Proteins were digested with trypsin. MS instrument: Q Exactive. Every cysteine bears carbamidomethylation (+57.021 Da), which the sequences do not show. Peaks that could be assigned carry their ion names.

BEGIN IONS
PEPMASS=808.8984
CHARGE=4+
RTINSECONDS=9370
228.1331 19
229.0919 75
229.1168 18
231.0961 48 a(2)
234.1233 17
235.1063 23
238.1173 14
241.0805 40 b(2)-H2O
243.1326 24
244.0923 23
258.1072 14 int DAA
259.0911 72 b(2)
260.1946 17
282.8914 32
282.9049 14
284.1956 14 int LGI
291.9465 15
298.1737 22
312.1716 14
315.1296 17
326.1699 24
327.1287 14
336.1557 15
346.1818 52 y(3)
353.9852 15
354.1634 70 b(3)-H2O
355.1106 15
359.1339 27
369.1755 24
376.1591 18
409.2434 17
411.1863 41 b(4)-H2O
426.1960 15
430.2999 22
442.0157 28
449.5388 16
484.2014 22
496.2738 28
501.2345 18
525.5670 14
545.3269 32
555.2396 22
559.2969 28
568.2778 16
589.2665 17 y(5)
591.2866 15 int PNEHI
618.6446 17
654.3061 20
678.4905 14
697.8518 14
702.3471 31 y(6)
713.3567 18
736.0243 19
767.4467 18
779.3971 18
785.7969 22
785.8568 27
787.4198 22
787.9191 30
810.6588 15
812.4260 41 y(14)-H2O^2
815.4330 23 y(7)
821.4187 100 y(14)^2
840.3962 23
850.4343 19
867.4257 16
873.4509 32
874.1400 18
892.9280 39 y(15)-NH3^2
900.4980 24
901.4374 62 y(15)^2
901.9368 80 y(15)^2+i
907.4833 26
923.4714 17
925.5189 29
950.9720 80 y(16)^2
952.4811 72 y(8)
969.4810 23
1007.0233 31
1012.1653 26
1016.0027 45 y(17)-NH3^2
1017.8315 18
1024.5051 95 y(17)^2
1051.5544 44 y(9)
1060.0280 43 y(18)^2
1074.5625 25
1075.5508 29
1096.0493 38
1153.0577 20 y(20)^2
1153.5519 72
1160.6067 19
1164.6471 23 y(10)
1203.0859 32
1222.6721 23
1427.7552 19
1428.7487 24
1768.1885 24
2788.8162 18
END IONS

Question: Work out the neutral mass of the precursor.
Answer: M = (m/z − 1.00728) × 4 = 3231.564 Da.

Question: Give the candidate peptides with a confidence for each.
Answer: EELGIEGTVDAAFVCPNEHIVHIIQDGNR
P(correct): 99%

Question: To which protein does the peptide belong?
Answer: Hemopexin (hpxb, A0A671UBA2), residues 335 to 363.

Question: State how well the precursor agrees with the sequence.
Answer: The error is +0.8 ppm, given a calculated m/z of 808.8977.

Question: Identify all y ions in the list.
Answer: y3, y5, y6, y7, y8, y9, y10, y14, y15, y16, y17, y18 and y20.

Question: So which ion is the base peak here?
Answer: That's y(14)^2 at m/z 821.4187, in other words the last 14 residues (PNEHIVHIIQDGNR), charge 2+.